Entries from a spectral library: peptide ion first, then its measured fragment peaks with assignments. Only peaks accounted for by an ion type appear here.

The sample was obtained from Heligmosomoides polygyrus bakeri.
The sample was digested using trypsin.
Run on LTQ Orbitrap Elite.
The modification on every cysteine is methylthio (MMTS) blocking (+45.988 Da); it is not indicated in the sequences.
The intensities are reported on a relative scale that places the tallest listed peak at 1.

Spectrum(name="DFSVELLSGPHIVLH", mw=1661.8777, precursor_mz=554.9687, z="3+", peak_list=[
    (102.054,0.01,"imm E"),
    (110.071,0.06,"imm H"),
    (120.080,0.14,"imm F"),
    (159.111,0.18,"SV-CO internal"),
    (187.109,0.13,"SV internal"),
    (199.180,0.03,"LL-CO internal"),
    (201.123,0.03,"LS internal"),
    (225.123,0.02,"EL-H2O internal"),
    (227.176,0.02,"LL internal"),
    (229.118,0.07,"VE internal"),
    (235.107,1.00,"a2"),
    (243.134,0.09,"EL internal"),
    (263.102,0.22,"b2"),
    (269.161,0.05,"y2"),
    (298.139,0.02,"SVE-H2O internal"),
    (309.688,0.01,"y5 2+"),
    (316.150,0.18,"SVE internal"),
    (322.140,0.01,"a3"),
    (332.124,0.16,"b3-H2O"),
    (342.202,0.05,"VEL internal"),
    (350.138,0.09,"b3"),
    (356.218,0.02,"ELL internal"),
    (368.228,0.04,"y3"),
    (386.726,0.05,"y7 2+"),
    (405.227,0.01,"GPHI internal"),
    (430.241,0.14,"y8 2+"),
    (477.780,0.01,"y9-H2O 2+"),
    (481.313,0.02,"y4"),
    (486.786,0.15,"y9 2+"),
    (534.324,0.01,"y10-H2O 2+"),
    (543.329,0.15,"y10 2+"),
    (548.963,0.01,"precursor-H2O 3+"),
    (598.844,0.11,"y11-H2O 2+"),
    (607.849,0.17,"y11 2+"),
    (657.383,0.05,"y12 2+"),
    (700.899,0.08,"y13 2+"),
    (715.428,0.06,"y6"),
    (772.447,0.10,"y7"),
    (841.471,0.02,"y8-H2O"),
    (859.479,0.24,"y8"),
    (972.563,0.12,"y9"),
    (1085.648,0.05,"y10"),
    (1214.691,0.04,"y11")
])
Match confidence: 99%

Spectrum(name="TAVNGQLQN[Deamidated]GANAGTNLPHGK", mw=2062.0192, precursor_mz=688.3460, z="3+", peak_list=[
    (101.070,0.10,"imm Q"),
    (145.095,0.60,"a2"),
    (173.091,1.00,"b2"),
    (204.134,0.18,"y2"),
    (216.096,0.03,"TN internal"),
    (235.119,0.06,"PH internal"),
    (242.148,0.10,"QL internal"),
    (272.160,0.31,"b3"),
    (300.130,0.25,"NGQ internal"),
    (344.157,0.04,"NAGT internal"),
    (386.203,0.13,"b4"),
    (399.198,0.07,"VNGQ internal"),
    (403.215,0.04,"y8-H2O 2+"),
    (413.212,0.09,"NGQL internal"),
    (420.235,0.13,"y4-H2O"),
    (438.246,0.81,"y4"),
    (443.225,0.06,"b5"),
    (447.743,0.10,"y9 2+"),
    (504.765,0.12,"y10 2+"),
    (554.258,0.14,"b6-NH3"),
    (568.796,0.07,"y12 2+"),
    (571.284,0.17,"b6"),
    (617.795,0.10,"y13-NH3 2+"),
    (626.308,0.29,"y13 2+"),
    (630.984,0.05,"y19 3+"),
    (665.373,0.20,"y6"),
    (667.334,0.06,"b7-NH3"),
    (681.328,0.35,"y14-H2O 2+"),
    (684.368,0.14,"b7"),
    (690.337,0.41,"y14 2+"),
    (737.866,0.13,"y15-H2O 2+"),
    (746.879,0.34,"y15 2+"),
    (766.425,0.18,"y7"),
    (795.399,0.08,"b8-NH3"),
    (801.898,0.08,"y16-H2O 2+"),
    (805.431,0.08,"y8-H2O"),
    (810.911,0.06,"y16 2+"),
    (812.422,0.11,"b8"),
    (823.442,0.76,"y8"),
    (830.909,0.15,"y17-NH3 2+"),
    (839.419,0.28,"y17 2+"),
    (876.464,0.04,"y9-H2O"),
    (887.429,0.22,"y18-H2O 2+"),
    (894.476,0.37,"y9"),
    (896.436,0.38,"y18 2+"),
    (936.963,0.12,"y19-H2O 2+"),
    (945.973,0.19,"y19 2+"),
    (984.470,0.04,"b10"),
    (1008.522,0.27,"y10"),
    (1055.509,0.06,"b11"),
    (1079.557,0.10,"y11"),
    (1136.579,0.14,"y12"),
    (1234.584,0.10,"y13-NH3"),
    (1240.591,0.03,"b13"),
    (1251.606,0.49,"y13"),
    (1362.639,0.09,"y14-NH3"),
    (1379.665,0.11,"y14"),
    (1492.753,0.04,"y15")
])
Match confidence: 99%

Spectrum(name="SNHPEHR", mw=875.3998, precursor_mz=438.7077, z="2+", peak_list=[
    (110.070,0.34,"imm H"),
    (175.118,0.15,"y1"),
    (185.056,0.02,"b2-NH3"),
    (202.082,0.04,"b2"),
    (269.640,0.05,"y4 2+"),
    (312.176,0.19,"y2"),
    (321.128,0.19,"b3-H2O"),
    (329.164,0.04,"y5-H2O 2+"),
    (338.167,0.37,"y5 2+"),
    (339.137,0.23,"b3"),
    (386.678,0.02,"y6-NH3 2+"),
    (395.191,0.05,"y6 2+"),
    (430.194,0.26,"precursor-NH3 2+"),
    (441.221,0.04,"y3"),
    (521.248,0.04,"y4-NH3"),
    (538.273,1.00,"y4"),
    (565.235,0.03,"b5"),
    (675.332,0.11,"y5"),
    (702.295,0.02,"b6")
])
Match confidence: 99%

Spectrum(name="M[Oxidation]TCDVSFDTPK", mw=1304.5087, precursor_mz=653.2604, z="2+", peak_list=[
    (147.111,0.16,"y1"),
    (185.092,0.10,"b2-CH4SO"),
    (207.112,0.05,"SF-CO internal"),
    (221.092,0.50,"a2"),
    (226.155,0.13,"y2-H2O"),
    (231.078,0.08,"b2-H2O"),
    (235.108,0.02,"SF internal"),
    (244.165,0.62,"y2"),
    (249.091,0.60,"b2"),
    (334.089,0.02,"b3-CH4SO"),
    (345.212,0.29,"y3"),
    (398.087,0.07,"b3"),
    (442.230,0.04,"y4-H2O"),
    (460.242,0.14,"y4"),
    (495.103,0.05,"b4-H2O"),
    (513.114,0.19,"b4"),
    (570.737,0.09,"y10-H2O 2+"),
    (607.309,0.24,"y5"),
    (621.266,0.11,"precursor-CH4SO 2+"),
    (644.264,0.22,"precursor-H2O 2+"),
    (676.333,0.07,"y6-H2O"),
    (694.340,0.96,"y6"),
    (793.410,0.39,"y7"),
    (890.427,0.04,"y8-H2O"),
    (908.435,0.52,"y8"),
    (1039.425,0.07,"y9-H2O"),
    (1057.429,1.00,"y9"),
    (1140.468,0.07,"y10-H2O"),
    (1158.477,0.30,"y10")
])
Match confidence: 99%

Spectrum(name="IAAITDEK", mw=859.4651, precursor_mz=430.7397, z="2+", peak_list=[
    (147.111,0.06,"y1"),
    (157.133,0.64,"a2"),
    (185.128,0.62,"b2"),
    (215.139,0.02,"IT internal"),
    (217.082,0.04,"TD internal"),
    (256.165,0.18,"b3"),
    (258.144,0.14,"y2-H2O"),
    (276.155,0.26,"y2"),
    (286.176,0.02,"AIT internal"),
    (346.125,0.06,"TDE internal"),
    (391.183,0.14,"y3"),
    (401.201,0.04,"AITD internal"),
    (459.208,0.02,"ITDE internal"),
    (474.220,0.03,"y4-H2O"),
    (492.230,0.41,"y4"),
    (587.305,0.02,"y5-H2O"),
    (605.315,0.23,"y5"),
    (658.342,0.03,"y6-H2O"),
    (676.351,1.00,"y6"),
    (729.380,0.03,"y7-H2O"),
    (747.388,0.97,"y7")
])
Match confidence: 99%